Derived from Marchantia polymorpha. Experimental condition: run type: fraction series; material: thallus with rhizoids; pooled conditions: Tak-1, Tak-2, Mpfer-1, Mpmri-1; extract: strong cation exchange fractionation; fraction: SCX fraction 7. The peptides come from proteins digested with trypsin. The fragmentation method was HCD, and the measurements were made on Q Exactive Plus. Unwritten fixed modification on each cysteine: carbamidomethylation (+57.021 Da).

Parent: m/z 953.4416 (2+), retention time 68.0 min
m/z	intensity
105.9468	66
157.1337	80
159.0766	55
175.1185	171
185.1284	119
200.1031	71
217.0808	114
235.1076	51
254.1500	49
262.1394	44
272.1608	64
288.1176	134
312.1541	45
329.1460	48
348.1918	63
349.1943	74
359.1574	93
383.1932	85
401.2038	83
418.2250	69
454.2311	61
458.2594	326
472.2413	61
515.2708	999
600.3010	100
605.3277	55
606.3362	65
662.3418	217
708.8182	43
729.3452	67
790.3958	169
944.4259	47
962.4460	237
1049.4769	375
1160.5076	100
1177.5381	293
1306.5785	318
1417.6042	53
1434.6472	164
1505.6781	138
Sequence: LASEAQEQSGDQFPGWR
Posterior probability: 0.99
Modified residues: none
Chemical formula: C82H120N24O29
Error: +1.8 ppm
Share of listed intensity explained: 86%
Bond coverage: 13 of 16
Species: Marchantia polymorpha
Measured neutral mass: 1904.869 Da
Residues the ladder does not order: L1-A2, G10-D11, G15-W16
Peak identities: a2 at 157.13; internal AS at 159.08; y1 at 175.12; b2 at 185.13; internal AQ at 200.10; internal SE at 217.08; b3-H2O at 254.15; b3 at 272.16; internal ASE at 288.12; internal EAQ at 329.15; internal ASEA at 359.16; b4-H2O at 383.19; b4 at 401.20; y3 at 418.23; b5-H2O at 454.23; b5 at 472.24; y4 at 515.27; b6 at 600.30; y5 at 662.34; y12-H2O²⁺ at 708.82; b7 at 729.35; y6 at 790.40; b9 at 944.43; y8 at 962.45; y9 at 1049.48; y10-NH3 at 1160.51; y10 at 1177.54; y11 at 1306.58; y12-NH3 at 1417.60; y12 at 1434.65; y13 at 1505.68